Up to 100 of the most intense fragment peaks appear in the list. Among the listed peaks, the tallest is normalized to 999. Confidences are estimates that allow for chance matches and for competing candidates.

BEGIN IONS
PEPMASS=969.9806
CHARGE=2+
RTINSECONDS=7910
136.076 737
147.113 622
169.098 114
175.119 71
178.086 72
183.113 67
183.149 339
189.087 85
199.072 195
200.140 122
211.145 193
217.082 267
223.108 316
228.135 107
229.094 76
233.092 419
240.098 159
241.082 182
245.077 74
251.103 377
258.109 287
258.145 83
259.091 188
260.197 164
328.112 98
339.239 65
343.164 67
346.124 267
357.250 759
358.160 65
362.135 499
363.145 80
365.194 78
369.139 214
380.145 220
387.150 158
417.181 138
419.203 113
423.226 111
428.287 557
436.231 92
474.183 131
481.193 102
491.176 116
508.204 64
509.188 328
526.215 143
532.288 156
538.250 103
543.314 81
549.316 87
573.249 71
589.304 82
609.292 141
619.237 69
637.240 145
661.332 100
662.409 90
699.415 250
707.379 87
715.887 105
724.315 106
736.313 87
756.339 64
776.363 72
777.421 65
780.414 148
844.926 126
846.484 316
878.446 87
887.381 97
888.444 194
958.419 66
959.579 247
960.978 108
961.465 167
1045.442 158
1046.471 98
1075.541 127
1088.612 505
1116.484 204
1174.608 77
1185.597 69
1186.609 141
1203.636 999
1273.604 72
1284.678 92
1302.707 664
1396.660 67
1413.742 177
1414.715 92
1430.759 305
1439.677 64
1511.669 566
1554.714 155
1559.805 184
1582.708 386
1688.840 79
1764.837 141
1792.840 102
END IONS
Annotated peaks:
136.076	imm Y
147.113	y1
169.098	internal AP
183.149	internal PI-CO
189.087	internal SE-CO
199.072	internal SE-H2O
200.140	internal QV-CO
211.145	internal PI
217.082	internal SE
223.108	a2
228.135	internal QV
233.092	b2-H2O
240.098	internal EQ-H2O
241.082	internal EE-H2O
245.077	internal DE
251.103	b2
258.109	internal EQ
259.091	internal EE
260.197	y2
328.112	internal SEE-H2O
339.239	y3-H2O
343.164	internal QVD
346.124	internal SEE
357.250	y3
358.160	internal DEL
362.135	b3-H2O
369.139	internal EEQ-H2O
380.145	b3
387.150	internal EEQ
419.203	internal FRD
428.287	y4
474.183	internal SEEQ
481.193	a4
491.176	b4-H2O
509.188	b4
532.288	internal LFRD
543.314	y5
619.237	b5-H2O
699.415	y6
707.379	y12-NH3 2+
715.887	y12 2+
736.313	b6
756.339	b12 2+
780.414	y13 2+
844.926	y14 2+
846.484	y7
888.444	y15 2+
960.978	p-H2O 2+
961.465	p-NH3 2+
1088.612	y9
1186.609	y10-NH3
1203.636	y10
1302.707	y11
1413.742	y12-NH3
1430.759	y12
1511.669	b12
1554.714	a13
1559.805	y13
1582.708	b13
1688.840	y14
1764.837	a15
1792.840	b15
Candidate peptides:
- YSEEQVDELFRDAPIK [99%]
Formula: C86H131N21O30
Monoisotopic mass: 1937.9371 Da
Intensity explained: 80%
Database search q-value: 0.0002
Organism: Caenorhabditis elegans
Observed mass: 1937.947 Da
Residues whose order the peaks leave open: E8-L9

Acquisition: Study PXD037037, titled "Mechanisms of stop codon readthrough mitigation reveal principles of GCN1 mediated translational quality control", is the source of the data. Species listed for the study: Caenorhabditis elegans and Homo sapiens. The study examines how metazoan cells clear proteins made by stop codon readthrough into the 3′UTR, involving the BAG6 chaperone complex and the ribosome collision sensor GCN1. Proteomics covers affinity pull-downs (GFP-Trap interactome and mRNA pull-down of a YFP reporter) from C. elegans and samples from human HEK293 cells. Enzyme used for proteolysis: trypsin. Acquisition: HCD on Q Exactive HF.